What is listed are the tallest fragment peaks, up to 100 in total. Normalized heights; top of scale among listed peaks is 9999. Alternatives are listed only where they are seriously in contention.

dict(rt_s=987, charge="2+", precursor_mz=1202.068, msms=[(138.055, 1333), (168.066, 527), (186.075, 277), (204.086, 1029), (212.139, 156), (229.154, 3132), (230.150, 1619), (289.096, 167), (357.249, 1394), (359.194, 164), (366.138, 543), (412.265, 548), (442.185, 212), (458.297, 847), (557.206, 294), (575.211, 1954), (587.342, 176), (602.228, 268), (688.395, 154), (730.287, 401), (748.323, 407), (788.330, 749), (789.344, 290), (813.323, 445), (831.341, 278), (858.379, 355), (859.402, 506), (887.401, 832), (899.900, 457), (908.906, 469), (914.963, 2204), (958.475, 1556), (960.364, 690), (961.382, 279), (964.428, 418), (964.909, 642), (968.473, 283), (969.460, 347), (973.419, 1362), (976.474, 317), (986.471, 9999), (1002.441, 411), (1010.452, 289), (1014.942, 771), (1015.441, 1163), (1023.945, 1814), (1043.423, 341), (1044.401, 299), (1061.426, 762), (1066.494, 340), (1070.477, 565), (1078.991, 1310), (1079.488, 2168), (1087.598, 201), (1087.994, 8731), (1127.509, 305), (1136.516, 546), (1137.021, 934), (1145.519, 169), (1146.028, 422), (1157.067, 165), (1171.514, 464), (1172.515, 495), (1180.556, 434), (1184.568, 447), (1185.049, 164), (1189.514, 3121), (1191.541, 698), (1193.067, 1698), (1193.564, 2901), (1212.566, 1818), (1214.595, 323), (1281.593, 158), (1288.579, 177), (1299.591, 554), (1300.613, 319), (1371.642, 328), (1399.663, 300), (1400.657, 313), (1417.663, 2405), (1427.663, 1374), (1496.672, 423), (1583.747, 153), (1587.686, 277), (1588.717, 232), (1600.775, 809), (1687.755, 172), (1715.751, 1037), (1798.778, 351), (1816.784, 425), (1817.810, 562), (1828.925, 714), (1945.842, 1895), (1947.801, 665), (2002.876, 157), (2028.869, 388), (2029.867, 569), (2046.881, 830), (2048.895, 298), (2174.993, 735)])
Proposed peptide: C(pyrocam)KTSDGRVVPESQC(cam)QTETKPL
Assignment confidence: moderate, 70%
Neutral mass: 2402.121 Da
Peak annotations: int(KT-H2O) at 212.139; y2 at 229.154; int(KT) at 230.150; int(QC(cam)) at 289.096; y3 at 357.249; int(ETK) at 359.194; int(GRVV) at 412.265; y4 at 458.297; b5-H2O at 557.206; b5 at 575.211; y5 at 587.342; y6 at 688.395; b7 at 788.330; b15++ at 858.379; a8 at 859.402; b8 at 887.401; b16-H2O++ at 899.900; b16++ at 908.906; y16++ at 914.963; y8-H2O at 958.475; b17-H2O++ at 964.428; b17-NH3++ at 964.909; b9-H2O at 968.473; b9-NH3 at 969.460; b17++ at 973.419; y8 at 976.474; b9 at 986.471; b18-H2O++ at 1014.942; b18-NH3++ at 1015.441; b18++ at 1023.945; b10-NH3 at 1066.494; b19-H2O++ at 1078.991; b19-NH3++ at 1079.488; b19++ at 1087.994; b20-H2O++ at 1127.509; b20++ at 1136.516; b20++ iso1 at 1137.021; a11 at 1184.568; prec-H2O++ at 1193.067; prec-NH3++ at 1193.564; b11 at 1212.566; b12-H2O at 1281.593; b12 at 1299.591; y12-H2O at 1399.663; y12-H2O iso1 at 1400.657; y12 at 1417.663; b13 at 1427.663; b14 at 1587.686; a15 at 1687.755; b15 at 1715.751; b16-H2O at 1798.778; b16 at 1816.784; y16 at 1828.925; b17 at 1945.842; b18-H2O at 2028.869; b18-NH3 at 2029.867; b18 at 2046.881; b19 at 2174.993

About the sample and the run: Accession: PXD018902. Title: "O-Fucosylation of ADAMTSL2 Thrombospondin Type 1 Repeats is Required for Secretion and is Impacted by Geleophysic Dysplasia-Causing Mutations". Derived from Mus musculus. Recorded for this sample: strain: HEK293T (expression host); material: purified recombinant ADAMTSL2-Myc-6xHis protein. Protease used: chymotrypsin. MS instrument: Q Exactive | fragmentation: HCD.